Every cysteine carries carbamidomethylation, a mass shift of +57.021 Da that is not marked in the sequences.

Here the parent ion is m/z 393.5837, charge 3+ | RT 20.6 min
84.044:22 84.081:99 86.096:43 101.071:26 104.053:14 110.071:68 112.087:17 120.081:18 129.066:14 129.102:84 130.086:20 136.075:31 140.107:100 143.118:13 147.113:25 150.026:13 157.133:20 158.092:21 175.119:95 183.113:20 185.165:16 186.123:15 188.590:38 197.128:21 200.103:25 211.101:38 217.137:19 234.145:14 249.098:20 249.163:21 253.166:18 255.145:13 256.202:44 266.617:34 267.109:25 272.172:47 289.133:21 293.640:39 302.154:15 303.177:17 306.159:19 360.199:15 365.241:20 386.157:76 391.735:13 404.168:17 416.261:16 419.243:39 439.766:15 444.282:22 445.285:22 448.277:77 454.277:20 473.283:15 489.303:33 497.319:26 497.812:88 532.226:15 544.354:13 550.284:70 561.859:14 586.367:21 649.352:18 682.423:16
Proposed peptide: K[Propionyl]VIREPKPR
Match probability: 85%
Mods: propionylation on K1
Molecular formula: C53H95N17O13
Calculated monoisotopic mass: 1177.7295 Da
Precursor mass error: -0.2 ppm
Intensity explained: 37%
Organism: Homo sapiens
Measured neutral mass: 1177.729 Da
Order taken from the database: R4-E5, P6-K7
Assignments:
| m/z | ion |
|---|---|
| 175.12 | y1 |
| 272.17 | y2 |
| 497.32 | y4 |
| 249.16 | y4^2 |
| 391.74 | y6^2 |
| 448.28 | y7^2 |
| 497.81 | y8^2 |
| 682.42 | b5 |
| 158.09 | y1-NH3 |
| 255.15 | y2-NH3 |
| 439.77 | y7-NH3^2 |
| 489.30 | y8-NH3^2 |
| 445.29 | b7-H2O^2 |
| 157.13 | a1 |
| 256.20 | a2 |
| 84.04 | immonium E-H2O |
| 84.08 | immonium K-NH3 |
| 86.10 | immonium L/I |
| 112.09 | immonium R-NH3 |

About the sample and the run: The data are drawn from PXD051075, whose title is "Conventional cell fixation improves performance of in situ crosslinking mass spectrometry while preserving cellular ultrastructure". The study's record names Escherichia coli and Homo sapiens. The study tests whether pre-fixing cells with 4% formaldehyde, optionally followed by Triton X-100 permeabilization, preserves cell structure and improves in situ protein labeling and crosslinking for crosslinking mass spectrometry. These runs are monovalent NHS-ester labeling experiments in A549 lung carcinoma cells, comparing live cells with formaldehyde-fixed and fixed plus permeabilized cells, to measure the percent of the proteome labeled. Experimental condition: strain: A549; material: cells; treatment: 4% formaldehyde fixation; dose: 1 mM labeling reagent; time: 30 min labeling; medium: Ham's F-12K with 10% FBS. Proteins were cut into peptides with trypsin. Fragmentation was carried out by HCD, with Orbitrap Eclipse as the instrument.